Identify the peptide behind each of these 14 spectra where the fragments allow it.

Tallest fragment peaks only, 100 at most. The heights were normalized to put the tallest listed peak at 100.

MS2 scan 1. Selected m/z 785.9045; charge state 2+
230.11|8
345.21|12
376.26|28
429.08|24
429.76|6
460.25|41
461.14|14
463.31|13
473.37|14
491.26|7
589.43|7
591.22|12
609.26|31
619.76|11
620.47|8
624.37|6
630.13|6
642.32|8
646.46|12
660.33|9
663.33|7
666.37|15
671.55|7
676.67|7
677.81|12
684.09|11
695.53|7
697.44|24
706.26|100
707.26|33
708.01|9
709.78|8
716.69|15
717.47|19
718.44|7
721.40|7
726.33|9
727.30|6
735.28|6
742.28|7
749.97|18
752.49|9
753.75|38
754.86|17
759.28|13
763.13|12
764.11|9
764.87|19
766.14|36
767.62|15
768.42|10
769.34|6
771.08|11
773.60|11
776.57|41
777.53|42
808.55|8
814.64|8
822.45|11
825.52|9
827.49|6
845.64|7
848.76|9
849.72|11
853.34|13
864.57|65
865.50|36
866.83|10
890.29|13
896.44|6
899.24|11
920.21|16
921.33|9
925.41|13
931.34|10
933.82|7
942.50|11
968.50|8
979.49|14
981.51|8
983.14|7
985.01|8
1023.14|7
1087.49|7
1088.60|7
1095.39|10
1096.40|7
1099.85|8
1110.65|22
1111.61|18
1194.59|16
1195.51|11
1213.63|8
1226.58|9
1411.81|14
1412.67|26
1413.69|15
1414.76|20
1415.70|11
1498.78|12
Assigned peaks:
706.26,b4+
864.57,y6+
460.25,b2+
776.57,precursor-H2O++
865.50,y6+ 13C
707.26,b4+ 13C
376.26,y1+
1110.65,y8+
717.47,y5+
1111.61,y8+ 13C
1194.59,b9+
979.49,y7+
461.14,b2+ 13C
853.34,b5+
591.22,b3+
646.46,y4+
345.21,b1+
1195.51,b9+ 13C
1095.39,b8+
981.51,b7+
589.43,y3+
1096.40,b8+ 13C
718.44,y5+ 13C
896.44,a6+
Putative peptide: [TMT6plex]-DDMDFAGNVK[TMT6plex] selected as M+1 - 99%
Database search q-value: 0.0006

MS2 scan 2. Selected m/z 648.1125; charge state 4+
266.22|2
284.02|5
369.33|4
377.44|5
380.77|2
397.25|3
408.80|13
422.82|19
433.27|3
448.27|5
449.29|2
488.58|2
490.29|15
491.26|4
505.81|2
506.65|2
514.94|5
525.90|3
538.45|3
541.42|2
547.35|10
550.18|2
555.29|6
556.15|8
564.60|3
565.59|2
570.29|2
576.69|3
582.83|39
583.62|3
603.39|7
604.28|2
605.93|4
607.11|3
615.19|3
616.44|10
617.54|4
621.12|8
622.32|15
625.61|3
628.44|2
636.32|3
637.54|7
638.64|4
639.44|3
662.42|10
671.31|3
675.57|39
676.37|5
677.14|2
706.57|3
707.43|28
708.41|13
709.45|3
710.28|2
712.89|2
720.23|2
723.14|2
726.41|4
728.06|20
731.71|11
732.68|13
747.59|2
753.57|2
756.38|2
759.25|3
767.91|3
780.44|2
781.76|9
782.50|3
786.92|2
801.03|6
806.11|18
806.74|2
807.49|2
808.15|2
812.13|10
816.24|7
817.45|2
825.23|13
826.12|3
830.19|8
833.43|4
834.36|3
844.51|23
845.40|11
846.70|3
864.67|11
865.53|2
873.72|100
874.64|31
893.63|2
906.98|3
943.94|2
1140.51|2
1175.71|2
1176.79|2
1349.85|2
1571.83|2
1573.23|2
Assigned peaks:
873.72,y13++
582.83,y13+++
675.57,y9++
707.43,b4+
844.51,b5+
422.82,b5++
806.11,b17+++
708.41,b4+ 13C
825.23,y12++
845.40,b5+ 13C
864.67,y13-H2O++
731.71,y10++
547.35,b3+
781.76,y11++
621.12,b9++
514.94,b7++
448.27,b2+
1349.85,y9+
449.29,b2+ 13C
Putative peptide: [TMT6plex]-AFVC[Carbamidomethyl]HPSVLPIYSELK[TMT6plex]DR - 99%
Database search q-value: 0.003
Cleavage: one end was not made by the enzyme

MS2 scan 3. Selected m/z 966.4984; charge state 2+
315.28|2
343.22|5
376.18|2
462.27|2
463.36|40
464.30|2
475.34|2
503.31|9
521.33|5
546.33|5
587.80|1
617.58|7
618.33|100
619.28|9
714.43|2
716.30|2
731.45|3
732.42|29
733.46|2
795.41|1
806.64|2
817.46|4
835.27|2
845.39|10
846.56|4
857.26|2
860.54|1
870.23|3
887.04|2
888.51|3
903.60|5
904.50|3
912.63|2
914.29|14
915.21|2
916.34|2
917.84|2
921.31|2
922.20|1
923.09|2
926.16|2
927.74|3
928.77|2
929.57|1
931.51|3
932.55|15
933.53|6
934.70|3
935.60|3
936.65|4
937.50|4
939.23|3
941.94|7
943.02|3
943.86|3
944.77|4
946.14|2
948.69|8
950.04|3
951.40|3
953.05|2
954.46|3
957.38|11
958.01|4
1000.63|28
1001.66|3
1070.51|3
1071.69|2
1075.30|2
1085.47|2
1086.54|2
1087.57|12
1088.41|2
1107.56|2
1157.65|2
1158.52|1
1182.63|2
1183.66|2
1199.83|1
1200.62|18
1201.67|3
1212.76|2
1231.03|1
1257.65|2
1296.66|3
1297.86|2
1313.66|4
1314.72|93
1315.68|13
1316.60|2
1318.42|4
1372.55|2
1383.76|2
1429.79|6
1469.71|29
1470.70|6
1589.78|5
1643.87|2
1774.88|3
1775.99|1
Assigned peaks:
618.33,b3+
1314.72,y12+
463.36,y2+
732.42,b5+ or y5+
1469.71,b13+
1000.63,y8+
1200.62,b10+ or y10+
932.55,b7+
1315.68,y12+ 13C
1087.57,y9+
957.38,precursor-H2O++
845.39,b6+
619.28,b3+ 13C
503.31,b2+
933.53,b7+ 13C
1429.79,y13+
1470.70,b13+ 13C
1589.78,y14+
903.60,y7+
343.22,b1+
817.46,a6+
1070.51,y9-NH3+
1296.66,y12-H2O+
1257.65,y11+
315.28,a1+
376.18,y1+
1086.54,b9+
464.30,y2+ 13C
475.34,a2+
1297.86,y12-H2O+ 13C
1088.41,y9+ 13C
1071.69,y9-NH3+ 13C
Putative peptide: [TMT6plex]-IC[Carbamidomethyl]N[Deamidated]GGLSPGNPGDSK[TMT6plex] - 40%

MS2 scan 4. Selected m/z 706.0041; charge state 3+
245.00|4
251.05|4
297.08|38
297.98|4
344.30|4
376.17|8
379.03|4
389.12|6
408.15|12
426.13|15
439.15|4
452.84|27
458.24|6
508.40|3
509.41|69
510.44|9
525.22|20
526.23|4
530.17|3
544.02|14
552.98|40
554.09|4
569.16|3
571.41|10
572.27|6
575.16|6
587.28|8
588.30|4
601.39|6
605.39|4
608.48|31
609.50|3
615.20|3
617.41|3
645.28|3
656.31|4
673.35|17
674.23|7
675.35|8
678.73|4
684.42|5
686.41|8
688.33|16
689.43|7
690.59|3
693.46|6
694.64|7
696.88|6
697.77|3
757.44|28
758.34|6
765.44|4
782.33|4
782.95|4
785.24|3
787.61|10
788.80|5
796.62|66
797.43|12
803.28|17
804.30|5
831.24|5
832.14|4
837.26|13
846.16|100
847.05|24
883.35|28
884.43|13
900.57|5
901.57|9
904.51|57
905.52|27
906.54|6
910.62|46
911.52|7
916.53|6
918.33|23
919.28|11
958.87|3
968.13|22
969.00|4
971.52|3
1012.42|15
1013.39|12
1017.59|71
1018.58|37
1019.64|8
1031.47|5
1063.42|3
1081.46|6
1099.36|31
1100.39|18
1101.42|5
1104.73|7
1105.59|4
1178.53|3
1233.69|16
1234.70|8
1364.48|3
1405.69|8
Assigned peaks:
846.16,b13++
1017.59,b7+
509.41,b7++
796.62,b12++
904.51,b6+
910.62,b14++
552.98,b8++
297.08,y2+
1018.58,b7+ 13C
608.48,b9-H2O++
1099.36,y9+
757.44,b5+
883.35,y7+
905.52,b6+ 13C
452.84,b6++
968.13,b15++
525.22,y4+
1100.39,y9+ 13C
1233.69,b9+
426.13,y3+
1012.42,y8+
544.02,b8-H2O++
884.43,y7+ 13C
408.15,y3-H2O+
1013.39,y8+ 13C
787.61,b12-H2O++
571.41,b3+
901.57,b14-H2O++
1405.69,b11+
1234.70,b9+ 13C
686.41,b4+
1104.73,b8+
1081.46,y9-H2O+
458.24,b2+
758.34,b5+ 13C
1105.59,b8+ 13C
526.23,y4+ 13C
617.41,b9++
Putative peptide: [TMT6plex]-EVIDAFISEN[Deamidated]GWVEDY - 90%
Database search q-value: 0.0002

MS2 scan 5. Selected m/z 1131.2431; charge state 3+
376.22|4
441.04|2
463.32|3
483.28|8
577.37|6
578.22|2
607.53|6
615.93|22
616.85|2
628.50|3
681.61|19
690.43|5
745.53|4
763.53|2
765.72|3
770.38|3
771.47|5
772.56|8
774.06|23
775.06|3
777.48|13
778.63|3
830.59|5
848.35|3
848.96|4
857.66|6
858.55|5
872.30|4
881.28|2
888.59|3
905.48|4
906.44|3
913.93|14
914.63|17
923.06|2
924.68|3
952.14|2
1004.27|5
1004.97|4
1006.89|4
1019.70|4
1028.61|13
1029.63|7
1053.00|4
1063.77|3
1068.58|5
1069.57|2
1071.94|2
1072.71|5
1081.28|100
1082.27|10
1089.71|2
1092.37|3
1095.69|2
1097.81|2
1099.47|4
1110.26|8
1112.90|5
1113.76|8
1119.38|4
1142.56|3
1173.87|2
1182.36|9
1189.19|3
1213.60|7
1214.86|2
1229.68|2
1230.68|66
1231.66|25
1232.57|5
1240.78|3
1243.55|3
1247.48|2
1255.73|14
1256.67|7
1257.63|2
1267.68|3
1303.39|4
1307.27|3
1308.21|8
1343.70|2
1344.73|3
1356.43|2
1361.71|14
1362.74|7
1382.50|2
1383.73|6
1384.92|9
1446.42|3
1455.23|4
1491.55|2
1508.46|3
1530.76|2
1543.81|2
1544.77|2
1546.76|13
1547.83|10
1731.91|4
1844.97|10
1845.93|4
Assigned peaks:
1081.28,b20++
1230.68,y9+
1231.66,y9+ 13C
774.06,y12++
615.93,y9++
681.61,y10++
1255.73,b12+
913.93,b17-H2O++
1361.71,y10+
1546.76,y12+
1028.61,b10+
777.48,y5+
1844.97,b17+
1547.83,y12+ 13C
1182.36,y19++
772.56,b14++
483.28,b3+
1213.60,y9-NH3+
1362.74,y10+ 13C
1029.63,b10+ 13C
1256.67,b12+ 13C
577.37,y3+
1383.73,b13+
690.43,y4+
1068.58,y17++
771.47,b7+
1731.91,b16+
1845.93,b17+ 13C
1019.70,y7+
905.48,y6+
376.22,y1+
778.63,y5+ 13C
463.32,y2+
1142.56,b11+
1344.73,y10-NH3+
924.68,y15++
923.06,b17++
1543.81,b14+
578.22,y3+ 13C
Putative peptide: [TMT6plex]-GPVGSGSSGINIQC[Carbamidomethyl]STIGQMPNNQSINSK[TMT6plex] selected as M+1 - 99%
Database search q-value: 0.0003

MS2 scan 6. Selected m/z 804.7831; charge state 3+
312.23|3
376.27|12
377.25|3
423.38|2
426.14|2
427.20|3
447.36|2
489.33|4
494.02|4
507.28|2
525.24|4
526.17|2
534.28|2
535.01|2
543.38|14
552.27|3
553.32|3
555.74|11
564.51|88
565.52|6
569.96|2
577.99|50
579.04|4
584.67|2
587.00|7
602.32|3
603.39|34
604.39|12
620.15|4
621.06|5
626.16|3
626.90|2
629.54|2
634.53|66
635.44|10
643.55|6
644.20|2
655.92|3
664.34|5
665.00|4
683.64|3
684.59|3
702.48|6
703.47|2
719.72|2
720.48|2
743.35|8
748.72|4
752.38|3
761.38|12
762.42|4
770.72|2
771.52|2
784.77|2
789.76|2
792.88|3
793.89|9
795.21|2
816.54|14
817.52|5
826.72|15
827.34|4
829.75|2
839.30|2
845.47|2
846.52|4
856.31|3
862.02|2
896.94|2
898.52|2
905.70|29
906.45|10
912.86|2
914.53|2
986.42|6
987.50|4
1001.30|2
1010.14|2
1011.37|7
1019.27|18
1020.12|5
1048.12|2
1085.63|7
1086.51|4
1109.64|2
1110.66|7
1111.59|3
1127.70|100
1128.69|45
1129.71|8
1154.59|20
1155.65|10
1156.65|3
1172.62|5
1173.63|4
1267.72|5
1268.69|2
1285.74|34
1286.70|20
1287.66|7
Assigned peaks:
1127.70,y8+
564.51,y8++
634.53,b13-H2O++
577.99,b12-H2O++
1128.69,y8+ 13C
1285.74,b13+
603.39,y3+
905.70,y15++ or b18++
1154.59,b12-H2O+
1286.70,b13+ 13C
1019.27,b20++
826.72,y13++
543.38,b11++
816.54,y5+
761.38,b8+
376.27,y1+
604.39,y3+ 13C
1155.65,b12-H2O+ 13C
743.35,b8-H2O+
1110.66,y8-NH3+
1085.63,b11+
986.42,b10+
702.48,y4+
1267.72,b13-H2O+
1172.62,b12+
489.33,y2+
1173.63,b12+ 13C
987.50,b10+ 13C
1086.51,b11+ 13C
762.42,b8+ 13C
1111.59,y8-NH3+ 13C
377.25,y1+ 13C
703.47,y4+ 13C
Putative peptide: TPSFGISAPQVSIPDVNVNLK[TMT6plex] - 99%
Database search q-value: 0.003

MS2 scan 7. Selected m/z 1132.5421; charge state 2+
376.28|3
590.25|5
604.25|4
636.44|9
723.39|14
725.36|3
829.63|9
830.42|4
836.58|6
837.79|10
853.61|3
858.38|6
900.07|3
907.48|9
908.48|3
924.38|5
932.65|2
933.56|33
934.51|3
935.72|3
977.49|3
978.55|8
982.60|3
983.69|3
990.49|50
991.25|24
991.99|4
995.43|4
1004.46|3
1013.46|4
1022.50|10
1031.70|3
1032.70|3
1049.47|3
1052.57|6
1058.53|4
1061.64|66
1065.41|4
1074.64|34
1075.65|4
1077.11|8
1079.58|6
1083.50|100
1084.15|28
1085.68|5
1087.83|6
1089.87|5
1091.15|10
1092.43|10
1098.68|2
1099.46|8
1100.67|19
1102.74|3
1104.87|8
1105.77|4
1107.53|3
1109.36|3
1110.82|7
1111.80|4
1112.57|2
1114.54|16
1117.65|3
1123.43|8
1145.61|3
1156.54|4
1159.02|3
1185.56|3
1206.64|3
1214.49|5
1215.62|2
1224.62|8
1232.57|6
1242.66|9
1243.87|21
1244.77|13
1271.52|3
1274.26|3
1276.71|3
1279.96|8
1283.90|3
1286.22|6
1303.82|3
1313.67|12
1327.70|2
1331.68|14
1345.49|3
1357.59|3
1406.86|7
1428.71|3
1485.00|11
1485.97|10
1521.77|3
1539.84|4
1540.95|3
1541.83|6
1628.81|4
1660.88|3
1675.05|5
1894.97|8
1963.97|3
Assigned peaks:
1083.50,precursor-H3PO4++
1061.64,b9-H2O+
723.39,b5+
1022.50,y9+
1242.66,b10+
907.48,b7+
1224.62,b10-H2O+
1894.97,b17-H3PO4+
978.55,b8+
836.58,b6+
1079.58,b9+
1541.83,y14+
924.38,y9-H3PO4+
1539.84,b13+
1357.59,y12+
1521.77,b13-H2O+
1185.56,y10+
725.36,y6+
1428.71,y13+
1004.46,y9-H2O+
1540.95,b13+ 13C
Putative peptide: [TMT6plex]-GSEGYLAATYPTVGQTS[Phospho]PR - 80%; else [TMT6plex]-GSEGYLAATYPTVGQT[Phospho]SPR - 10%
The doubt is over which residue is modified.

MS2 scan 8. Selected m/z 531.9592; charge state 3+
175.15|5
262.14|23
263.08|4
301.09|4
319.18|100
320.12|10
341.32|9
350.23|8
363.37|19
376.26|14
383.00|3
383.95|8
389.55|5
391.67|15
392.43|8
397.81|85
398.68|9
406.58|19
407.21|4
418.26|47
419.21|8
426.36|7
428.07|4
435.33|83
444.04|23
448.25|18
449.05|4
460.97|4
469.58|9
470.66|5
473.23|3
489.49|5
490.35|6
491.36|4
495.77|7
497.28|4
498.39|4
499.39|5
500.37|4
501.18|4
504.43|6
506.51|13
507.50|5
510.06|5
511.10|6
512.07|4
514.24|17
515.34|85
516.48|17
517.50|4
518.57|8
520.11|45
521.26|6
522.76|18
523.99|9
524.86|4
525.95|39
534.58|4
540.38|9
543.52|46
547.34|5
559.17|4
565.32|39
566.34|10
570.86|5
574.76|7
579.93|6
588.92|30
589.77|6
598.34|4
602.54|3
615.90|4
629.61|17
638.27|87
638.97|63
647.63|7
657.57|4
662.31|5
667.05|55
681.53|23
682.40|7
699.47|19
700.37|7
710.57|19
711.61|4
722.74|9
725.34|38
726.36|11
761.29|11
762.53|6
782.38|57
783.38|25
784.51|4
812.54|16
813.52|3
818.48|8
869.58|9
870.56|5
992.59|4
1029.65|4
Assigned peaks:
319.18,y3+
638.27,b10++
515.34,b3+ or b8++
397.81,b6-H2O++
435.33,b7++
782.38,y7+
667.05,b11++
418.26,y4+
525.95,precursor-H2O+++
565.32,y5+
725.34,y6+
588.92,b9++
783.38,y7+ 13C
262.14,y2+
699.47,b5+
710.57,b12++
363.37,y6++
448.25,y8++
812.54,b6+
391.67,y7++
506.51,b8-H2O++
726.36,y6+ 13C
566.34,y5+ 13C
869.58,b7+
540.38,y10++
350.23,b5++
419.21,y4+ 13C
700.37,b5+ 13C
547.34,y5-H2O+
870.56,b7+ 13C
175.15,y1+
1029.65,b8+
813.52,b6+ 13C
Putative peptide: [TMT6plex]-TLAPSLGC[Carbamidomethyl]FVGSR - 99%
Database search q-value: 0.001
Cleavage: one end was not made by the enzyme

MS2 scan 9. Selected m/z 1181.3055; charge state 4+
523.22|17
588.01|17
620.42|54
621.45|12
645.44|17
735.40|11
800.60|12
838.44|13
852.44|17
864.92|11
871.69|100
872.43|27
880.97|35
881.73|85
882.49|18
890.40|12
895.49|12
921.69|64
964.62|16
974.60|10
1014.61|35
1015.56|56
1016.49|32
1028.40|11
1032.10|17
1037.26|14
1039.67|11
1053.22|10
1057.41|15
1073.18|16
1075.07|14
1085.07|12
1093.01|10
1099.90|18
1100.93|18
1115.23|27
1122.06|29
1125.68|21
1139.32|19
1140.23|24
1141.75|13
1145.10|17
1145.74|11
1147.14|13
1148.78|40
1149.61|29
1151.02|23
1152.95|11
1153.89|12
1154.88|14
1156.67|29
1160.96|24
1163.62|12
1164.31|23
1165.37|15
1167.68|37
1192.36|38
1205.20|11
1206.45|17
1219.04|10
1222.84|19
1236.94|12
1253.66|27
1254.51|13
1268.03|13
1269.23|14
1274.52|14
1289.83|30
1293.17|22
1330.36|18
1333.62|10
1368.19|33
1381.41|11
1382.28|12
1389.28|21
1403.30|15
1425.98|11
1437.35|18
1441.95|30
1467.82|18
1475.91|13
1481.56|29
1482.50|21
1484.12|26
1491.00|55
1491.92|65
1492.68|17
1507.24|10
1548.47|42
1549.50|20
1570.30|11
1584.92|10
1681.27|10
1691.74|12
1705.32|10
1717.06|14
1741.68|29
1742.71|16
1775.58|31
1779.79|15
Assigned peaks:
871.69,b12++
921.69,y14++
1015.56,b6+
1491.00,y23++
620.42,y3+
1016.49,b6+ 13C
1441.95,b10+ or y22++
1289.83,y9+
1741.68,b12+
1139.32,y17++
852.44,b5+
588.01,y8++
523.22,y2+
964.62,y6+
1742.71,b12+ 13C
1717.06,b26++
621.45,y3+ 13C
735.40,y4+
Putative peptide: [TMT6plex]-MAYQEYPNSQNWPEDTNFC[Carbamidomethyl]FQPEQVVDPIQTDPFK[TMT6plex] selected as M+1 - 70%; else [TMT6plex]-MAYQEYPNSQN[Deamidated]WPEDTNFC[Carbamidomethyl]FQPEQVVDPIQTDPFK[TMT6plex] - 5%; else [TMT6plex]-MAYQEYPN[Deamidated]SQNWPEDTNFC[Carbamidomethyl]FQPEQVVDPIQTDPFK[TMT6plex] - 5%
The 1 Da shift has two readings: isotope or deamidation.

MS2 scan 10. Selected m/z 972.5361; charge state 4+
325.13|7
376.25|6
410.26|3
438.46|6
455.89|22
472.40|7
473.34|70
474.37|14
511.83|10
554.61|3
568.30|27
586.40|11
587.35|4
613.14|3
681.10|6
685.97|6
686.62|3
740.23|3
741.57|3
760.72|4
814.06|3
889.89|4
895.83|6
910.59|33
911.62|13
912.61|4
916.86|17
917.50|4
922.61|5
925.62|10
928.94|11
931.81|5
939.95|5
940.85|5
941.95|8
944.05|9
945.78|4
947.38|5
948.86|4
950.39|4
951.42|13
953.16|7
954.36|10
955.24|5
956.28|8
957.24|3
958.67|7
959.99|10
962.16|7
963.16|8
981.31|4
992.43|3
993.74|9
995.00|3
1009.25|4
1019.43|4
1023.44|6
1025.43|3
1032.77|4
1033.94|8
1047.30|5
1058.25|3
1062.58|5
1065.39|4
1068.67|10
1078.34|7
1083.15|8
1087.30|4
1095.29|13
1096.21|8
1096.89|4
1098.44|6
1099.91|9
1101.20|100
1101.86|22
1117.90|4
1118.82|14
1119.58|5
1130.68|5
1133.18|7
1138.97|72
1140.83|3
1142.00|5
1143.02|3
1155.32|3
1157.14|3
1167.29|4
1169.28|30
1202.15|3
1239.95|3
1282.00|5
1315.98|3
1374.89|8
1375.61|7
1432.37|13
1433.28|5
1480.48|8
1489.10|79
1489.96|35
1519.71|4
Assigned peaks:
1489.10,b24++
1138.97,y8+
473.34,y2+
910.59,y6+
1169.28,b18++
568.30,b6++ or y3-H2O+
455.89,y6++
474.37,y2+ 13C
1118.82,b17++
1432.37,b23++
911.62,y6+ 13C
586.40,y3+
511.83,b5++
1374.89,b22++
1083.15,b16++
376.25,y1+
Putative peptide: [TMT6plex]-K[TMT6plex]FSNSIPQSQTGNSETATPTNVDLPQVIPK[TMT6plex] selected as M+1 - 95%
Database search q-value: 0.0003

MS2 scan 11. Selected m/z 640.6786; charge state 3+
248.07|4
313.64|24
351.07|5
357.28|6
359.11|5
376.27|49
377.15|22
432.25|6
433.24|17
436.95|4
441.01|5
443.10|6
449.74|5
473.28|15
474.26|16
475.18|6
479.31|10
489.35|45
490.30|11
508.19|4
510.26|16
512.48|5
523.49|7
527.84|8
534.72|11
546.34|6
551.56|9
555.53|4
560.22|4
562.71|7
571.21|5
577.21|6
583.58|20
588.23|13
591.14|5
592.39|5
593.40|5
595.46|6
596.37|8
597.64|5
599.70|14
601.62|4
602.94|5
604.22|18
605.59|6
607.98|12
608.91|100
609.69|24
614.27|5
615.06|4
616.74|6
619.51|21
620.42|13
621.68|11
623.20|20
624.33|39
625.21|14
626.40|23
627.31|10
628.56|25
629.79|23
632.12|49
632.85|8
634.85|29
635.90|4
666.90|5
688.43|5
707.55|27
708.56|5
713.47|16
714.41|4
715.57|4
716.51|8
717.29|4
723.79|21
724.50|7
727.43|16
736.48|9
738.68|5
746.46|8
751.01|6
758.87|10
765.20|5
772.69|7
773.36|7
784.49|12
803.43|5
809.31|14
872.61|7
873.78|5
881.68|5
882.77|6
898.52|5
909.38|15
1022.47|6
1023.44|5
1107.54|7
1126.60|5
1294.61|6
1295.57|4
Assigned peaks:
376.27,y1+
489.35,y2+
634.85,precursor-H2O+++
707.55,b11-H2O++
313.64,y3++
626.40,y3+
723.79,y11++
604.22,b9++
474.26,b2+
713.47,y4+
909.38,b6+
588.23,b3+
784.49,y5+
490.30,y2+ 13C
627.31,y3+ 13C
746.46,b5+
716.51,b11++
1022.47,b7+
475.18,b2+ 13C
1294.61,b10+
666.90,y10++
449.74,y6++
898.52,y6+
359.11,b1+
571.21,b3-NH3+
1295.57,b10+ 13C
714.41,y4+ 13C
Putative peptide: [TMT6plex]-EN[Deamidated]NTGYINASHIK[TMT6plex] - 60%; else [TMT6plex]-ENN[Deamidated]TGYINASHIK[TMT6plex] - 35%
The doubt is over which residue is modified.

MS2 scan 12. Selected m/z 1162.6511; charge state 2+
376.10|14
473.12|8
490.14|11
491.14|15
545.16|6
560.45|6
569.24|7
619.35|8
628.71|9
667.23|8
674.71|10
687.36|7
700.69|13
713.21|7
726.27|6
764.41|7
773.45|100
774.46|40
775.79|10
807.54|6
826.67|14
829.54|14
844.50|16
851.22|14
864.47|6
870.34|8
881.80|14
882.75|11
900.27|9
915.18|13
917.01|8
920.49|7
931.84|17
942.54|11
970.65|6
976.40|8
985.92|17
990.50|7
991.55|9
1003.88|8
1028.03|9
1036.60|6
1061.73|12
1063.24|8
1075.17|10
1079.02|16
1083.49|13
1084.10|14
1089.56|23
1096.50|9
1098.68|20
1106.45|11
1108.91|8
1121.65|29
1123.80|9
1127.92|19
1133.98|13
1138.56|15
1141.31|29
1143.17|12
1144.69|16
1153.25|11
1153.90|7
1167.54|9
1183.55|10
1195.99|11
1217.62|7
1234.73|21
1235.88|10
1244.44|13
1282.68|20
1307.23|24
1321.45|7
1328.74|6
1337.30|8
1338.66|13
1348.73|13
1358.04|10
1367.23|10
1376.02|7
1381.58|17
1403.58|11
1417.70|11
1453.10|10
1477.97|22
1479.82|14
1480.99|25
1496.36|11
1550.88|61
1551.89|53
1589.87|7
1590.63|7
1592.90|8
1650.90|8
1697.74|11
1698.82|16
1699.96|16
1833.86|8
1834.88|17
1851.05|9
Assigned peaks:
773.45,y5+
1550.88,b9+
1551.89,b9+ 13C
774.46,y5+ 13C
1089.56,y8+
1234.73,b6+
1381.58,y10+
844.50,y6+
829.54,b3+
1479.82,b8+
1348.73,b7+
942.54,b4+
1153.25,precursor-H2O++
1235.88,b6+ 13C
1833.86,b12+
619.35,y3+
1217.62,b6-NH3+
545.16,y8++
Putative peptide: [TMT6plex]-LK[TMT6plex]EIYENMAPGENK[TMT6plex] selected as M+1 - 99%
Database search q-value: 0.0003

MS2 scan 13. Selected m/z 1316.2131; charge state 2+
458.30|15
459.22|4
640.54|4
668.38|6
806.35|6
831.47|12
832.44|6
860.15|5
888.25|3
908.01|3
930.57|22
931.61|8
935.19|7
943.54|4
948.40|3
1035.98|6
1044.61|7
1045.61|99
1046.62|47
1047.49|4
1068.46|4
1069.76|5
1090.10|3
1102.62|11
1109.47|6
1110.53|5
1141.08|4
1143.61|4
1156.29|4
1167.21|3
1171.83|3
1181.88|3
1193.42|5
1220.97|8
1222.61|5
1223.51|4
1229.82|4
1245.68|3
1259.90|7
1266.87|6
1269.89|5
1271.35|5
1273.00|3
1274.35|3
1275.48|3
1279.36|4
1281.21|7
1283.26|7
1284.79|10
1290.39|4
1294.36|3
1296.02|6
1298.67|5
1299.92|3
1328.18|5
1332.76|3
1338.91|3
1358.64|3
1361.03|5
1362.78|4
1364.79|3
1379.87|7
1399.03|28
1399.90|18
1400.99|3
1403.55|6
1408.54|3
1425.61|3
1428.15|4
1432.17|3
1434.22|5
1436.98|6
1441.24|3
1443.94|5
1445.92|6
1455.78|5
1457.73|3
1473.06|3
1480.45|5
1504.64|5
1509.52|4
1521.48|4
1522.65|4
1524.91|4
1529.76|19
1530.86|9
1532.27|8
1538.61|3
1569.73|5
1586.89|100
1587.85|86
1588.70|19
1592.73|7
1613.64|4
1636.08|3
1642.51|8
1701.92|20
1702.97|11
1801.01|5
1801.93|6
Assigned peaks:
1586.89,y15+
1045.61,b7+
1587.85,y15+ 13C
1046.62,b7+ 13C
930.57,b6+
1701.92,y16+
1529.76,y14+
458.30,b2+
831.47,b5+
1102.62,b8+
1702.97,y16+ 13C
1530.86,y14+ 13C
931.61,b6+ 13C
1801.93,y17+ 13C
832.44,b5+ 13C
1222.61,y11+
1801.01,y17+
1223.51,y11+ 13C
459.22,b2+ 13C
Putative peptide: [TMT6plex]-EVPLYVN[Deamidated]GPPIISSEAVQYAVR - 90%
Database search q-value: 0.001

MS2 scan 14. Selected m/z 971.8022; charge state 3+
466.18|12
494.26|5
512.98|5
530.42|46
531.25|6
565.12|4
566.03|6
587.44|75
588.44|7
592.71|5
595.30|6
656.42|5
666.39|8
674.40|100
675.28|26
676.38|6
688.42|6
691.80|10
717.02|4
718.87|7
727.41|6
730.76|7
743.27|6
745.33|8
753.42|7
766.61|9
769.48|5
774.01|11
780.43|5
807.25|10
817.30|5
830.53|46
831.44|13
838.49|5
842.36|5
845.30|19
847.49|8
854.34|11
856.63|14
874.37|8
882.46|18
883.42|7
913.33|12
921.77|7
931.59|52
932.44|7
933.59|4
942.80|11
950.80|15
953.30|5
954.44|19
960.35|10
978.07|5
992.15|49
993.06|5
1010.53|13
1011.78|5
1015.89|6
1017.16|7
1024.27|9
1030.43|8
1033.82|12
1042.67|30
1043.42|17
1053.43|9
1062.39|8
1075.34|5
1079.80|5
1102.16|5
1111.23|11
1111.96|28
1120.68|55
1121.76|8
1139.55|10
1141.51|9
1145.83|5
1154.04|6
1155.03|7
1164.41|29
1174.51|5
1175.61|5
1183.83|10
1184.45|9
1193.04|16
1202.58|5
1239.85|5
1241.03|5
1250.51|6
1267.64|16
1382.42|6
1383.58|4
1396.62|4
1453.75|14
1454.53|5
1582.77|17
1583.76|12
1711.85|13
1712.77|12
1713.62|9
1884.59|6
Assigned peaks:
674.40,y5+
587.44,y4+
1120.68,b19++
931.59,y8+
992.15,b16++
530.42,y3+
830.53,y7+
1042.67,b17++
1164.41,b20++
675.28,y5+ 13C
882.46,b6+
1582.77,b12+
1267.64,b9+
856.63,b13++
1453.75,b11+
1010.53,b7+
1711.85,b13+
831.44,y7+ 13C
1583.76,b12+ 13C
1712.77,b13+ 13C
942.80,b15++
1139.55,b8+
1183.83,b21-H2O++
766.61,y14++
666.39,y12++
847.49,b13-H2O++
932.44,y8+ 13C
883.42,b6+ 13C
753.42,b5+
1155.03,b20-H2O++
588.44,y4+ 13C
531.25,y3+ 13C
494.26,b2+
656.42,y5-H2O+
Putative peptide: [TMT6plex]-TYASTEQEQDAEEN[Deamidated]GVTGVSGPGK[TMT6plex] - 90%
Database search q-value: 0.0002

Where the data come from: In terms of species, the sample is from Homo sapiens. Cleaved with trypsin. Acquired on Orbitrap Fusion with CID. Fragment tolerance: 0.5 m/z.